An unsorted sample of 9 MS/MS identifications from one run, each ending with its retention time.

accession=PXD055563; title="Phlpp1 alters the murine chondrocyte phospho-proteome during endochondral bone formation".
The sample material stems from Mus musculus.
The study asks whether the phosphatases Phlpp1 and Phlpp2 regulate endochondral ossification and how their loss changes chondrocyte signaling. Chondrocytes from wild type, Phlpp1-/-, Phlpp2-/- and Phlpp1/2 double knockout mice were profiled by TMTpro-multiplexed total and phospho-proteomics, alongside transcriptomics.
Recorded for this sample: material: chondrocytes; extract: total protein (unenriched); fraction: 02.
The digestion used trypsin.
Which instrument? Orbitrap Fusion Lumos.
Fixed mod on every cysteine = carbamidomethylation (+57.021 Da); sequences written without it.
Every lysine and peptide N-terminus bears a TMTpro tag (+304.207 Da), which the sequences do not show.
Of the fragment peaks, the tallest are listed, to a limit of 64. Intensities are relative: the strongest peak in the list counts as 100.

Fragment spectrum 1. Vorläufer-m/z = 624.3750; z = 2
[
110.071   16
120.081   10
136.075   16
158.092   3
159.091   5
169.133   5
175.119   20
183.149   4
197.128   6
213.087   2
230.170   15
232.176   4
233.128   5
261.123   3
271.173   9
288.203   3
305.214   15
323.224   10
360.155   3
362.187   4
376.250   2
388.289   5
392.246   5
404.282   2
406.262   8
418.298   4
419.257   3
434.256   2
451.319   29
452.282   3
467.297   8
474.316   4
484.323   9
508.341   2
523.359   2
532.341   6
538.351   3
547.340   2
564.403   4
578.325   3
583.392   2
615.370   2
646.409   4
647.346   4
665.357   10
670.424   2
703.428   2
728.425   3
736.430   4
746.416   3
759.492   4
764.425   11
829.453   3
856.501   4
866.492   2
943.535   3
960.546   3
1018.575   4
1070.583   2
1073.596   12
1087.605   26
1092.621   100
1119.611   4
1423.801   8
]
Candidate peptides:
1. SWSVPVIR - confident
Assigned peaks:
mz,ion
175.119,y1 +R
288.203,y2 +I
484.323,y4 +PV
583.392,y5 +V
670.424,y6 +S
856.501,y7 +W
392.246,b1 +S
578.325,b2 +W
665.357,b3 +S
764.425,b4 +V
960.546,b6 +PV
158.092,y1-NH3
271.173,y2-NH3
467.297,y4-NH3
647.346,b3-H2O
746.416,b4-H2O
736.430,a4
615.370,prec-H2O++
159.091,immonium W
305.214,tag ion
RT (min): 87.7

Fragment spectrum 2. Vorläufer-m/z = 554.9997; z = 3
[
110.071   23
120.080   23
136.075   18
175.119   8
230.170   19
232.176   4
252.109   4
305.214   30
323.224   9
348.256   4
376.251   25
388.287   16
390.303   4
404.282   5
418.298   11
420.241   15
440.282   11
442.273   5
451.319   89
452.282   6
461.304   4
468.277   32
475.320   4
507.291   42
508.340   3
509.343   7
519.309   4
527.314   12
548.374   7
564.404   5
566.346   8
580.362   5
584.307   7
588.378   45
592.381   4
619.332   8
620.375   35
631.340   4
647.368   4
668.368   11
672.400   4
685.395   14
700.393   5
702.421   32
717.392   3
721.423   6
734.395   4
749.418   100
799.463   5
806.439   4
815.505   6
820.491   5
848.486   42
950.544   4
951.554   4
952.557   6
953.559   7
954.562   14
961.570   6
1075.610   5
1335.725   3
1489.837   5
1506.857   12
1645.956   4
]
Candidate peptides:
1. AMIEVINHK - confident
Assigned peaks:
mz,ion
451.319,y1 +K
588.378,y2 +H
702.421,y3 +N
815.505,y4 +I
376.251,b1 +A
507.291,b2 +M
620.375,b3 +I
749.418,b4 +E
848.486,b5 +V
961.570,b6 +I
1075.610,b7 +N
685.395,y3-NH3
348.256,a1
592.381,a3
721.423,a4
820.491,a5
252.109,internal NH
110.071,immonium H
305.214,tag ion
RT (min): 76.5

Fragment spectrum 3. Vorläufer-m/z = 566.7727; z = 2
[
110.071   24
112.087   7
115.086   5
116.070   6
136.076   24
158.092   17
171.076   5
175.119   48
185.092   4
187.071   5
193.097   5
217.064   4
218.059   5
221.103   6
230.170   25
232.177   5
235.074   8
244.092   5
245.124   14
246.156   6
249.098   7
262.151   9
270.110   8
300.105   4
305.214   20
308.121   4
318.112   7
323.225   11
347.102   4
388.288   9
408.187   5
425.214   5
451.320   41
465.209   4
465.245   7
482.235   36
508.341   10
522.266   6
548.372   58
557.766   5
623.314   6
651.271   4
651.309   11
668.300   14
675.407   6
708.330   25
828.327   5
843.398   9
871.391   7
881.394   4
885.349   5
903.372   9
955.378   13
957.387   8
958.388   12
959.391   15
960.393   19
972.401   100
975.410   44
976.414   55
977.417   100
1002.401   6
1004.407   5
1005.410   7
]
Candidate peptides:
1. CGEGYSR - confident
Assigned peaks:
mz,ion
175.119,y1 +R
262.151,y2 +S
425.214,y3 +Y
482.235,y4 +G
668.300,y6 +GE
465.245,b1 +C
522.266,b2 +G
651.309,b3 +E
708.330,b4 +G
871.391,b5 +Y
158.092,y1-NH3
245.124,y2-NH3
408.187,y3-NH3
465.209,y4-NH3
651.271,y6-NH3
623.314,a3
843.398,a5
557.766,prec-H2O++
244.092,internal GEG
308.121,internal GYS
112.087,immonium R-NH3
136.076,immonium Y
305.214,tag ion
RT (min): 24.3

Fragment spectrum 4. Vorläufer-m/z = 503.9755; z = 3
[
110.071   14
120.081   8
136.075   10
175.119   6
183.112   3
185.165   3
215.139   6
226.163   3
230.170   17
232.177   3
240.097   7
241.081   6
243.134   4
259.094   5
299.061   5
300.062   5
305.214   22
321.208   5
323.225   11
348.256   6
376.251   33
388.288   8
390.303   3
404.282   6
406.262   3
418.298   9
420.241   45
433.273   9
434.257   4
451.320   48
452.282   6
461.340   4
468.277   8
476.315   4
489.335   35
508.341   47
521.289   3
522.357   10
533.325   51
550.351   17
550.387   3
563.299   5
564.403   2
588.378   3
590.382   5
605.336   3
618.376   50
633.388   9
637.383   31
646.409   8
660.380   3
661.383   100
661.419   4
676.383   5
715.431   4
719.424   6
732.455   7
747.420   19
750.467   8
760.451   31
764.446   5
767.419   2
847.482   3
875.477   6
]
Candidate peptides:
1. DIQVLEGK - confident
Assigned peaks:
mz,ion
451.320,y1 +K
226.163,y1++
508.341,y2 +G
637.383,y3 +E
750.467,y4 +L
420.241,b1 +D
533.325,b2 +I
661.383,b3 +Q
760.451,b4 +V
732.455,y4-H2O
633.388,a3
215.139,internal LE-CO
243.134,internal LE
305.214,tag ion
RT (min): 80.7

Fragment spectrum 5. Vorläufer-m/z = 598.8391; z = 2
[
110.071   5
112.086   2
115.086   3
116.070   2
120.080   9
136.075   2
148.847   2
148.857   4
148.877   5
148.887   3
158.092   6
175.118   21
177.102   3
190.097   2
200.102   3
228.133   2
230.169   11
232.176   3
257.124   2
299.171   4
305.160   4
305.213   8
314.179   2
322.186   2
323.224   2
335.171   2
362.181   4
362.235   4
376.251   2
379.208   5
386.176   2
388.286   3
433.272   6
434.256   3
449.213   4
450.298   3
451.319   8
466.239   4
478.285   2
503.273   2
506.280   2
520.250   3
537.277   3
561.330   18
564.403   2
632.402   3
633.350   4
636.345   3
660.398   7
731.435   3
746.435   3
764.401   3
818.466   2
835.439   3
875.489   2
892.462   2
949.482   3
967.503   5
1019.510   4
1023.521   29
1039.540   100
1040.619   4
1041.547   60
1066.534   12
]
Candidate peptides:
1. GAQVASGFR - confident
Assigned peaks:
mz,ion
175.118,y1 +R
322.186,y2 +F
379.208,y3 +G
466.239,y4 +S
537.277,y5 +A
636.345,y6 +V
764.401,y7 +Q
835.439,y8 +A
362.235,b1 +G
433.272,b2 +A
561.330,b3 +Q
660.398,b4 +V
731.435,b5 +A
818.466,b6 +S
875.489,b7 +G
158.092,y1-NH3
305.160,y2-NH3
362.181,y3-NH3
449.213,y4-NH3
520.250,y5-NH3
632.402,a4
299.171,internal AQV
112.086,immonium R-NH3
120.080,immonium F
305.213,tag ion
RT (min): 48.1

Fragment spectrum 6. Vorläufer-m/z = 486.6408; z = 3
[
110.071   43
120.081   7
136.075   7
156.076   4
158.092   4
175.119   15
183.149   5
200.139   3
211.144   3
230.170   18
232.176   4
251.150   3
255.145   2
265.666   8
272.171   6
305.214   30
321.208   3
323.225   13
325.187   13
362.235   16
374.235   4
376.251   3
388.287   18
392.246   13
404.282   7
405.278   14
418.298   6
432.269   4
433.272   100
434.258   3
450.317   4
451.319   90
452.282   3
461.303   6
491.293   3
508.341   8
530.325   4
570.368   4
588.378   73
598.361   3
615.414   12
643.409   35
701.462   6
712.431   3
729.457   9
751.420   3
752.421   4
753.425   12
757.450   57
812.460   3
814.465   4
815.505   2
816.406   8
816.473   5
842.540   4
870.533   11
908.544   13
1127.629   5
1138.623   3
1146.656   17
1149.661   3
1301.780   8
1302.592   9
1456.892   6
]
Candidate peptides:
1. GAPLNIHK - confident
Assigned peaks:
mz,ion
451.319,y1 +K
588.378,y2 +H
701.462,y3 +I
815.505,y4 +N
362.235,b1 +G
433.272,b2 +A
530.325,b3 +P
643.409,b4 +L
757.450,b5 +N
870.533,b6 +I
570.368,y2-H2O
405.278,a2
615.414,a4
842.540,a6
729.457,prec++
183.149,internal PL-CO
211.144,internal PL
251.150,internal IH
325.187,internal PLN
110.071,immonium H
305.214,tag ion
RT (min): 60.9

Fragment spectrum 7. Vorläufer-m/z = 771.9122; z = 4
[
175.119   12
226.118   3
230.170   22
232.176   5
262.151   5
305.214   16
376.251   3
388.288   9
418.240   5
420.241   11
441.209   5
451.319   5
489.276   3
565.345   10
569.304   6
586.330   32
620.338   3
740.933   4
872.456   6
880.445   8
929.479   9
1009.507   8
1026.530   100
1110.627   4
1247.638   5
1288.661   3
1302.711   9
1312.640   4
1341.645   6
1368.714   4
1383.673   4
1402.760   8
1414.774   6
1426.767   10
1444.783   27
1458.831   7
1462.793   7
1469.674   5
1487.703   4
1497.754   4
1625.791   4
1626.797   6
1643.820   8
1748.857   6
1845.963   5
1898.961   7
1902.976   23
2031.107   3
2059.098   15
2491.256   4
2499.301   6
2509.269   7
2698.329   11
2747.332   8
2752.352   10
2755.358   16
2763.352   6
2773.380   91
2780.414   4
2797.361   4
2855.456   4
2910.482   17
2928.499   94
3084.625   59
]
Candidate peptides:
1. DKEEEEEEKPGTGQPAGVSR - confident
Assigned peaks:
mz,ion
175.119,y1 +R
262.151,y2 +S
418.240,y4 +GV
489.276,y5 +A
586.330,y6 +P
872.456,y9 +TGQ
929.479,y10 +G
1026.530,y11 +P
1458.831,y12 +K
1845.963,y15 +EEE
420.241,b1 +D
1110.627,b4 +KEE
620.338,b5++ +E
1368.714,b6 +E
1497.754,b7 +E
1626.797,b8 +E
2059.098,b9 +K
2499.301,b14
569.304,y6-NH3
1009.507,y11-NH3
2031.107,a9
3084.625,prec
226.118,internal PAG
441.209,internal PGTGQ
305.214,tag ion
RT (min): 45.0

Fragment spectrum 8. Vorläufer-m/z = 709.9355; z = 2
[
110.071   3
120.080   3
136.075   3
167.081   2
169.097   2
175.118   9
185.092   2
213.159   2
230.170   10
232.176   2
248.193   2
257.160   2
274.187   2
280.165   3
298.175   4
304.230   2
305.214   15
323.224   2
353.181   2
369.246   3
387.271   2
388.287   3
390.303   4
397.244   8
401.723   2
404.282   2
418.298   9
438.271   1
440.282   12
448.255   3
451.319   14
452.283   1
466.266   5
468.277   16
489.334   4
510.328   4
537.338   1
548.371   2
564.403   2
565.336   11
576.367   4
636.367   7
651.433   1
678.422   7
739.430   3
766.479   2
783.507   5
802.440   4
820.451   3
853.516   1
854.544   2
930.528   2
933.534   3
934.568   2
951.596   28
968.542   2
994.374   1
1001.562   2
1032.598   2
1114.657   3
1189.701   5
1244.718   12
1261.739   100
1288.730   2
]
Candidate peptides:
1. YPAPSLVIVR - confident
Assigned peaks:
mz,ion
175.118,y1 +R
274.187,y2 +V
387.271,y3 +I
783.507,y7
854.544,y8 +A
951.596,y9 +P
468.277,b1 +Y
636.367,b3 +PA
820.451,b5 +PS
933.534,b6 +L
1032.598,b7 +V
257.160,y2-NH3
766.479,y7-NH3
934.568,y9-NH3
802.440,b5-H2O
440.282,a1
537.338,a2
280.165,internal PSL-H2O
298.175,internal PSL
353.181,internal PAPS
397.244,internal PSLV
466.266,internal PAPSL
510.328,internal PSLVI
565.336,internal PAPSLV
136.075,immonium Y
305.214,tag ion
RT (min): 90.7

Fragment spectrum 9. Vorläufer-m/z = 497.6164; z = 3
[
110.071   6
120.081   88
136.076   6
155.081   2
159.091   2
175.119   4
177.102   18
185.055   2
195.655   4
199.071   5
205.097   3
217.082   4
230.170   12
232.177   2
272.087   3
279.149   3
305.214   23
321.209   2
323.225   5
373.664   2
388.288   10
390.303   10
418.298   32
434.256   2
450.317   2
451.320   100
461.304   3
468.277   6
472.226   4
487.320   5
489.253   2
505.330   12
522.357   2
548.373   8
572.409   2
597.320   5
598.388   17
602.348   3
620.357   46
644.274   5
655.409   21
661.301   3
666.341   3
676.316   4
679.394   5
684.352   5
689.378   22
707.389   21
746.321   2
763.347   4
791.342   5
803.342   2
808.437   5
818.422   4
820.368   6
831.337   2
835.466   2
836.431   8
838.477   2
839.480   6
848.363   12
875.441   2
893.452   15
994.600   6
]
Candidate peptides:
1. ISDSEGFK - confident
Assigned peaks:
mz,ion
451.320,y1 +K
598.388,y2 +F
655.409,y3 +G
418.298,b1 +I
505.330,b2 +S
620.357,b3 +D
707.389,b4 +S
836.431,b5 +E
893.452,b6 +G
487.320,b2-H2O
602.348,b3-H2O
689.378,b4-H2O
818.422,b5-H2O
875.441,b6-H2O
390.303,a1
679.394,a4
808.437,a5
177.102,internal GF-CO
199.071,internal SE-H2O
205.097,internal GF
217.082,internal SE
120.081,immonium F
305.214,tag ion
RT (min): 68.2